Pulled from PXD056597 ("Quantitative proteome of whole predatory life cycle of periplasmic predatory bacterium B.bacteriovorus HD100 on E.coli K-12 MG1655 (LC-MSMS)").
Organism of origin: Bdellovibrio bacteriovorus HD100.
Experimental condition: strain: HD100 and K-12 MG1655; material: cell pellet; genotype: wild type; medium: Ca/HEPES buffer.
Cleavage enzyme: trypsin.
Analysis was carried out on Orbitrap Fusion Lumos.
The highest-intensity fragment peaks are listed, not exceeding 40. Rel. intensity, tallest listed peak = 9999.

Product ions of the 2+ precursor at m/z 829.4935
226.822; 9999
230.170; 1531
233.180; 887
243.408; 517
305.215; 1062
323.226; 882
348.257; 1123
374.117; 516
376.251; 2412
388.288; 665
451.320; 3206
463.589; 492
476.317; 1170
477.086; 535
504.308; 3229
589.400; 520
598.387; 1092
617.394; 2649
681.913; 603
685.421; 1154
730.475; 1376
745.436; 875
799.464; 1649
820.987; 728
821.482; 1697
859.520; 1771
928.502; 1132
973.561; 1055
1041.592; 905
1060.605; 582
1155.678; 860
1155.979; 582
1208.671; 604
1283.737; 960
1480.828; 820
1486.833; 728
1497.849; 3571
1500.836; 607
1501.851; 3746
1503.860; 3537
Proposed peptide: (+304.21)-AQLLENSFK(+304.21)
Certainty: very strong, 99%
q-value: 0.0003 | Source protein: Survival protein SurA (surA, Q6MRQ7) | Position in protein: 279-287 | Organism: Bdellovibrio bacteriovorus | Measured neutral mass: 1656.972 Da | Order taken from the database: none
Fragment annotation:
451.320	y1
598.387	y2
685.421	y3
799.464	y4
928.502	y5
1041.592	y6
376.251	b1
504.308	b2
617.394	b3
730.475	b4
859.520	b5
973.561	b6
1060.605	b7
348.257	a1
476.317	a2
589.400	a3
820.987	precursor-NH3²⁺
305.215	tag ion